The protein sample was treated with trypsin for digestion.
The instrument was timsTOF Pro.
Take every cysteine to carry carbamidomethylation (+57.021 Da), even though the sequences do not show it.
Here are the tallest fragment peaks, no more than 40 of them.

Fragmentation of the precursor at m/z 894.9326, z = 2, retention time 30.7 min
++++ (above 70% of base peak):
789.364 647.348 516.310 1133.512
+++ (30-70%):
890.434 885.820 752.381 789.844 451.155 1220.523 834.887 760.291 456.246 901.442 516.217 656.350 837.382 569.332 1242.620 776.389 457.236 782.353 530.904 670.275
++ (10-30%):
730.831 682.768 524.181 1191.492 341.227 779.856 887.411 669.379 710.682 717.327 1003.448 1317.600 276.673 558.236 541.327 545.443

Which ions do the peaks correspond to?
y4 516.310
y5 647.348
y6 776.389
y7 890.434
y9 1133.512
b4 456.246
b5 569.332
b6 656.350
y13-H2O++ 779.856
b7-H2O 752.381
a5 541.327

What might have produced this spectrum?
{"VIQDLSNENEMLQQK": "99%"}

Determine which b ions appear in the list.
b4, b5 and b6.